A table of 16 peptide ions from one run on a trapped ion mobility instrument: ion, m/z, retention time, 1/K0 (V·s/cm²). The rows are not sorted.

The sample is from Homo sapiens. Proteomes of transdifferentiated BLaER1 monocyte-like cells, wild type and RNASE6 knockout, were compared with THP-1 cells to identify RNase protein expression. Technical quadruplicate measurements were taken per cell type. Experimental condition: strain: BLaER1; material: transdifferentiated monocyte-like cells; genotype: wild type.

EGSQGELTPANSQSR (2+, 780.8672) RT 10.6 min; 1/K0 = 0.987
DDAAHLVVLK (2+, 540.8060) RT 35.9 min; 1/K0 = 0.883
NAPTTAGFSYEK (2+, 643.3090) RT 26.9 min; 1/K0 = 0.917
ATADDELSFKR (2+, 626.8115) RT 21.8 min; 1/K0 = 0.932
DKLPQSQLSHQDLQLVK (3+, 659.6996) RT 42.7 min; 1/K0 = 0.864
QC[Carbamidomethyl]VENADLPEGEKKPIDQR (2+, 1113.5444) RT 21.0 min; 1/K0 = 1.185
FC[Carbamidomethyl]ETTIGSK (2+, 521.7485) RT 16.4 min; 1/K0 = 0.841
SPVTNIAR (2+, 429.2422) RT 13.3 min; 1/K0 = 0.772
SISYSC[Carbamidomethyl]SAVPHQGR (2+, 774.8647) RT 19.5 min; 1/K0 = 1.041
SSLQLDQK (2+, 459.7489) RT 12.9 min; 1/K0 = 0.797
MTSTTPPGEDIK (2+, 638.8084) RT 18.5 min; 1/K0 = 0.924
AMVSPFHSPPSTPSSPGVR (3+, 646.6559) RT 43.2 min; 1/K0 = 0.847
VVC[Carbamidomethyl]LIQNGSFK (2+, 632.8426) RT 48.0 min; 1/K0 = 0.934
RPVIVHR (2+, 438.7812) RT 2.8 min; 1/K0 = 0.789
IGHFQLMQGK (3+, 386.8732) RT 30.3 min; 1/K0 = 0.742
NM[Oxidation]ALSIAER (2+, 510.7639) RT 37.1 min; 1/K0 = 0.836